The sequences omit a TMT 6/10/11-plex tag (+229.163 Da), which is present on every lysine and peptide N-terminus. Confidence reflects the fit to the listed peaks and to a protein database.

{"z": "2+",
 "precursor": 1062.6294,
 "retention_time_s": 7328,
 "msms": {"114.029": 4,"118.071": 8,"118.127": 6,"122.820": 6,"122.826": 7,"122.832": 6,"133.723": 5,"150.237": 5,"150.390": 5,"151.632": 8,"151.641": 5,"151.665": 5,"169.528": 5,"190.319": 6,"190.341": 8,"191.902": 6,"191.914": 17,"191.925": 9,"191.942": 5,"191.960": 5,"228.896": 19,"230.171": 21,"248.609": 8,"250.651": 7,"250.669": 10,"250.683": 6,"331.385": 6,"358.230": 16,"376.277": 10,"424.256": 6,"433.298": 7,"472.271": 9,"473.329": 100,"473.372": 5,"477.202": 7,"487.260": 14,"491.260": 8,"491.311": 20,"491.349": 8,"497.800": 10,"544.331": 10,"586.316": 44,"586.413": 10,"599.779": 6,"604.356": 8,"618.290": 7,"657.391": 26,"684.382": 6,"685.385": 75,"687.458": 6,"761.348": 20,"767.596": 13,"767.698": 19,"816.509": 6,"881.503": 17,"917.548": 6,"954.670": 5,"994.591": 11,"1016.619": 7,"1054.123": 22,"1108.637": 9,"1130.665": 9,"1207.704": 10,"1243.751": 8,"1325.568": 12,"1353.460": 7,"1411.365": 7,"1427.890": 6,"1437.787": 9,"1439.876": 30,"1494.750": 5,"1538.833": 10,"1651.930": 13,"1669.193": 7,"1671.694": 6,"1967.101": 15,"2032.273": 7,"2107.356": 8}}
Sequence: QNNVPVLNVTETLPK (0.99)
Theoretical neutral mass: 2123.2356 Da
Intensity explained: 53%
Backbone bonds with an ion: 13 of 14
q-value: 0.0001
Precursor neutral mass: 2123.244 Da
Identified fragments:
230.171  intact tag
358.230  b1
376.277  y1
424.256  internal PVLN
472.271  b2
473.329  y2
586.316  b3
586.413  y3
657.391  a4
685.385  b4
687.458  y4
816.509  y5
881.503  b6
917.548  y6
994.591  b7
1016.619  y7
1054.123  precursor-17^2
1108.637  b8
1130.665  y8
1207.704  b9
1243.751  y9
1437.787  b11
1439.876  y11
1538.833  b12
1651.930  b13

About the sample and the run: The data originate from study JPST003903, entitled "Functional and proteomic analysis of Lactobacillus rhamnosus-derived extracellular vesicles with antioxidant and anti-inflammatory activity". Sample organism: Lacticaseibacillus rhamnosus. Sample details: strain: BS-Pro-8 (KCTC 15876BP); material: bacterial vesicles (extracellular vesicles and cell-derived vesicles, pooled); method: TMT 6-plex, nano-LC C18, Orbitrap Exploris 480; tmt channels: extracellular vesicles and cell-derived vesicles. enzyme=trypsin. Fragmentation: HCD.